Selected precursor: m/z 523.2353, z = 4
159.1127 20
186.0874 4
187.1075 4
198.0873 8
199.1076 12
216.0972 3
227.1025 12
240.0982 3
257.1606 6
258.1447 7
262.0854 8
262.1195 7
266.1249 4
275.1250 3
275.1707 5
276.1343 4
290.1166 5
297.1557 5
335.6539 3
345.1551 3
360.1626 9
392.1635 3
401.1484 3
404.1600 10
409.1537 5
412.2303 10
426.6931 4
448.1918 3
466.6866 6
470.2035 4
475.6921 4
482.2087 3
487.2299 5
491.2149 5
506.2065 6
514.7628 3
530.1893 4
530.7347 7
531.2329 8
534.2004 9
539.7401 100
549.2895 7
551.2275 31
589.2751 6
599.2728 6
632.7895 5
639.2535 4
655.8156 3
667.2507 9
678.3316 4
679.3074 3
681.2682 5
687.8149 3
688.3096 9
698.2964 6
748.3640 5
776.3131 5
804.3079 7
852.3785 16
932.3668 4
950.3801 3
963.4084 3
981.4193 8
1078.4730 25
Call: AAM[Oxidation]NFFQSVPEC[Propionamide]EHHQK
Match confidence: 90%
Also possible: none found
Modified residues: oxidation on M3 and propionamide on C12
Precursor mass error: -1.2 ppm
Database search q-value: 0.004
Observed mass: 2088.912 Da
Stretches of unproven order: A1-M3, Q16-K17
Annotation: 159.1127 [int. SV-28]; 187.1075 [int. SV]; 198.0873 [int. QS-18]; 199.1076 [int. PE-28]; 216.0972 [int. QS]; 227.1025 [int. PE]; 257.1606 [y2-18]; 258.1447 [y2-17]; 262.0854 [int. M[Oxidation]N]; 262.1195 [a3]; 266.1249 [int. HQ]; 275.1250 [int. HH]; 275.1707 [y2]; 276.1343 [int. FQ]; 290.1166 [b3]; 360.1626 [y8^3]; 401.1484 [int. PEC[Propionamide]]; 404.1600 [b4]; 409.1537 [int. M[Oxidation]NF]; 412.2303 [y3]; 426.6931 [y6^2]; 482.2087 [y7-18^2]; 487.2299 [b5-64]; 491.2149 [y7^2]; 530.1893 [int. PEC[Propionamide]E]; 530.7347 [y8-18^2]; 531.2329 [y8-18^2 M+1]; 534.2004 [b5-17]; 539.7401 [y8^2]; 549.2895 [y4]; 551.2275 [b5]; 589.2751 [y9^2]; 632.7895 [y10^2]; 667.2507 [int. PEC[Propionamide]EH]; 678.3316 [y5]; 681.2682 [b6-17]; 687.8149 [y11-18^2]; 688.3096 [y11-17^2]; 698.2964 [b6]; 804.3079 [int. PEC[Propionamide]EHH]; 852.3785 [y6]; 963.4084 [y7-18]; 981.4193 [y7]; 1078.4730 [y8]

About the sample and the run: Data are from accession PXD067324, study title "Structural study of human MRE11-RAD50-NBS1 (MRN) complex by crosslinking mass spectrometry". The sample comes from Homo sapiens. Recorded for this sample: material: purified recombinant MRN complex with ATM and DNA; strain: Expi293F (expression host); treatment: BS3 crosslinking with 80 bp dsDNA, ATP and ATM; extract: in-gel trypsin digest. Proteolysis: trypsin. Measurements were performed with Orbitrap Exploris 480 as the instrument. Note that fragments of known charge are reported as if singly charged.